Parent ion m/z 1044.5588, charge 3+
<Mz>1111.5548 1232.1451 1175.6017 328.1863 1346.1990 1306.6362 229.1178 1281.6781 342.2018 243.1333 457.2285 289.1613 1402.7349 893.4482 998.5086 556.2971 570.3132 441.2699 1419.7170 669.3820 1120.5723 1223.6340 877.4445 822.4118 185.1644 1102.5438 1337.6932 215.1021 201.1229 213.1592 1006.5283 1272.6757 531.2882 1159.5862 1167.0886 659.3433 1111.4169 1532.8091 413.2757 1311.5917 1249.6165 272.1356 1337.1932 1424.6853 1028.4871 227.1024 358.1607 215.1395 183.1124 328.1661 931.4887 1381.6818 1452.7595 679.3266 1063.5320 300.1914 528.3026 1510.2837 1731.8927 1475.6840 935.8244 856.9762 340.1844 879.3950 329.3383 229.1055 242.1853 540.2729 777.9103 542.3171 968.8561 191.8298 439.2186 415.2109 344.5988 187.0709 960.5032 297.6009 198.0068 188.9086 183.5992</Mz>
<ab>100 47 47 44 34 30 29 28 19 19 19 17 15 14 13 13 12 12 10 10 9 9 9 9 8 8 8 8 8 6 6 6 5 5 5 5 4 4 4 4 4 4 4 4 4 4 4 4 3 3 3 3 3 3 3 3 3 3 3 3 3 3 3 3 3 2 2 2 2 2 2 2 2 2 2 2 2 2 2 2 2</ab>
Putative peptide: IDVIEVIKPEIEAQLIGENIAYQLENR, carrying a sodium ion in place of a proton (+21.982 Da) at an undetermined site
Confidence: fairly high
Protein match: Small ribosomal subunit protein uS3 (rpsC, Q8KAH8); Species: Chlorobaculum tepidum; Precursor neutral mass: 3130.655 Da
Annotated peaks: 185.1644 (internal-VI-CO); 187.0709 (internal-GE); 201.1229 (a2); 213.1592 (internal-VI); 215.1021 (internal-DV); 215.1395 (internal-IE-CO); 227.1024 (internal-PE); 229.1178 (b2); 242.1853 (internal-IK); 243.1333 (internal-IE); 272.1356 (y2-NH3); 289.1613 (y2); 300.1914 (a3); 328.1863 (b3); 340.1844 (internal-PEI); 342.2018 (internal-VIE); 413.2757 (a4); 441.2699 (b4); 457.2285 (internal-DVIE); 531.2882 (y4); 542.3171 (a5); 570.3132 (b5); 659.3433 (y5); 669.3820 (b6); 822.4118 (y6); 856.9762 (b15^2); 893.4482 (y7); 998.5086 (y17^2); 1006.5283 (y8); 1111.5548 (y19^2); 1120.5723 (y9); 1167.0886 (y20-NH3^2); 1175.6017 (y20^2); 1223.6340 (y21-NH3^2); 1232.1451 (y21^2); 1249.6165 (y10); 1272.6757 (y22-H2O^2); 1281.6781 (y22^2); 1306.6362 (y11); 1337.1932 (y23-H2O^2); 1337.6932 (y23-NH3^2); 1346.1990 (y23^2); 1402.7349 (y24^2); 1419.7170 (y12); 1532.8091 (y13); 1731.8927 (y15)

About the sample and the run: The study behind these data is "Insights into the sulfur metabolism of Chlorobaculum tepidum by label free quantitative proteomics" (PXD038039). organism=Chlorobaculum tepidum TLS. Sample conditions: material: whole cell lysate; time: 20 hours post incubation. Proteolysis: trypsin. Fragmentation mode: HCD.